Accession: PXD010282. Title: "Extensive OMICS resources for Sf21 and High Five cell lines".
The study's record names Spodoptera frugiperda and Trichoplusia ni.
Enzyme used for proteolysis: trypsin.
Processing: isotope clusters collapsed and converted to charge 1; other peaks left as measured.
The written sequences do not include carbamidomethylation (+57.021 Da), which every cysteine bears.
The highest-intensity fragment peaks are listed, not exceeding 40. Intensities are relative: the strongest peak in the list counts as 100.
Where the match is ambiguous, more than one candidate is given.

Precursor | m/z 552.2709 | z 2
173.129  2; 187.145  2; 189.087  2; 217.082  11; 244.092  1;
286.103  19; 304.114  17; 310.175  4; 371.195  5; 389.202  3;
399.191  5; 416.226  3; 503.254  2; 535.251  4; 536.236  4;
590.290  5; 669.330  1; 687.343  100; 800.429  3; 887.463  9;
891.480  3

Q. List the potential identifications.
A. TDSLPSSPGSR, 0.99

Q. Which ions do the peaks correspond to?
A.
189.09 → a2
217.08 → b2
286.10 → b3-H2O
304.11 → b3
399.19 → b4-H2O
416.23 → y4
503.25 → y5
590.29 → y6
669.33 → y7-H2O
687.34 → y7
800.43 → y8
887.46 → y9